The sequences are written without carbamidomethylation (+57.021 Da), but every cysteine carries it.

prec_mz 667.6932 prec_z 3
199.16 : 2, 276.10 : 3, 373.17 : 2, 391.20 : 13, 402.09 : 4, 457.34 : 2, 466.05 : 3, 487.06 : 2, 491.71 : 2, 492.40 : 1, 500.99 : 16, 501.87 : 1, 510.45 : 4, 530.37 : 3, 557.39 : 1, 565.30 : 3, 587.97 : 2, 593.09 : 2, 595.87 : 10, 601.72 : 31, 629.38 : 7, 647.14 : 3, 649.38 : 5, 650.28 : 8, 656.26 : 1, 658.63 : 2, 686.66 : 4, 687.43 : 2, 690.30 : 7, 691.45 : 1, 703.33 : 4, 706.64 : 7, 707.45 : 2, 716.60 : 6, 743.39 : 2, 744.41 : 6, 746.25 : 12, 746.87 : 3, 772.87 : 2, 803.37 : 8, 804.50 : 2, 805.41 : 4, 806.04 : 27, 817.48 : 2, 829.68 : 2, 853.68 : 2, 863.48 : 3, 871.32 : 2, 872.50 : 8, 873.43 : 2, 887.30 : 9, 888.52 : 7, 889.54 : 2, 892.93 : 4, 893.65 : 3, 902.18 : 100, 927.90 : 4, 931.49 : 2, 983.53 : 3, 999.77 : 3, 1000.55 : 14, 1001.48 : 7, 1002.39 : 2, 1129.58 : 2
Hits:
1. TISLTNIEQQSQLNQRK	0.90
Calculated mass: 2000.0651 Da | Precursor error: -3.6 ppm | Share of listed intensity explained: 11% | Bonds covered: 3 of 16 | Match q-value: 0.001 | From protein: Protein MGA2 (MGA2, P40578) | Residues: 465-481 | Protein's organism: Saccharomyces cerevisiae | Measured neutral mass: 2000.058 Da | Order not fixed by the main ion series: T1-N6, I7-E8, Q10-K17
Marked peaks: 500.99 is b9++ | 686.66 is y11++ | 872.50 is b8 | 1000.55 is b9 | 1129.58 is y9

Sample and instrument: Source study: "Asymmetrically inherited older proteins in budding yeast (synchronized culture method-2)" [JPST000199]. Sample origin: Saccharomyces cerevisiae. Recorded for this sample: run type: fraction series; material: daughter cells; time: one synchronized cell cycle from virgin G1 cells; fraction: 3. Digested with trypsin. The experiment used LTQ Orbitrap as its mass spectrometer. Fragment tolerance: 0.5 m/z.